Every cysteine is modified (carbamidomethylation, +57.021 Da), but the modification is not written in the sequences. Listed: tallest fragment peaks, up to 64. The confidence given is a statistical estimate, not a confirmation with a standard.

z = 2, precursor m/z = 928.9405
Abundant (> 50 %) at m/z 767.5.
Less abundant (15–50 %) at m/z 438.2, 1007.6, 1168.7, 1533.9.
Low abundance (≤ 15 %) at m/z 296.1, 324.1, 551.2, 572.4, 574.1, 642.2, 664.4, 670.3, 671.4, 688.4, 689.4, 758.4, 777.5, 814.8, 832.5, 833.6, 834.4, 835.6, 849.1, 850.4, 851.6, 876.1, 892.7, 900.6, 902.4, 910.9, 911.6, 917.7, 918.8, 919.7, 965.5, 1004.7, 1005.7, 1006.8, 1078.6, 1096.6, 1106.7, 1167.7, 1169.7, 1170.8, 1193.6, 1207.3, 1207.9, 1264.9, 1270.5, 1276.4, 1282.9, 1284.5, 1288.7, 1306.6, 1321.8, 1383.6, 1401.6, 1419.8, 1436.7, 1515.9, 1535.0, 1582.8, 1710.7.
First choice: CYPDGGTVDDLLIYQK (prob. 99%)
Calculated mass: 1855.8662 Da
Precursor mass error: +0.1 ppm
Cleavages seen: 15 of 15
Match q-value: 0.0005
Measured neutral mass: 1855.866 Da
Peptide ends: one end was not made by the enzyme
Order taken from the database: none
Marked peaks:
* 296.1 = a2
* 324.1 = b2
* 438.2 = y3
* 551.2 = y4
* 664.4 = y5
* 758.4 = y14-H2O++
* 767.5 = y14++
* 777.5 = y6
* 832.5 = b8-H2O
* 833.6 = b8-H2O isotope
* 849.1 = y15++
* 850.4 = b8
* 892.7 = y7
* 919.7 = p-H2O++
* 965.5 = b9
* 1007.6 = y8
* 1106.7 = y9
* 1193.6 = b11
* 1207.9 = y10
* 1264.9 = y11
* 1288.7 = b12-H2O
* 1306.6 = b12
* 1321.8 = y12
* 1401.6 = b13-H2O
* 1419.8 = b13
* 1436.7 = y13
* 1515.9 = y14-H2O
* 1533.9 = y14
* 1535.0 = y14 isotope
* 1582.8 = b14
* 1710.7 = b15

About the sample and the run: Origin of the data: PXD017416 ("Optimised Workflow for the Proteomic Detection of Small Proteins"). The sample was taken from Bacillus subtilis subsp. subtilis str. 168. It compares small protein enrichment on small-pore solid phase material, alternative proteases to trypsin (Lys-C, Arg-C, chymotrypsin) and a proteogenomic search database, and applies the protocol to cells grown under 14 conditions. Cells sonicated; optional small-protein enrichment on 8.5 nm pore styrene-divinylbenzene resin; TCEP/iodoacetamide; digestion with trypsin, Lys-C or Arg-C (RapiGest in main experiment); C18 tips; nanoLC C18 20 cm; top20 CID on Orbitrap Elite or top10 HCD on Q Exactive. Recorded for this sample: strain: 168 trp+; material: cells; extract: trypsin digest; method: LTQ Orbitrap Elite, CID. Digestion of the proteins employed trypsin. Fragmented by CID. Fragments were measured at unit resolution, so match them within 0.5 m/z.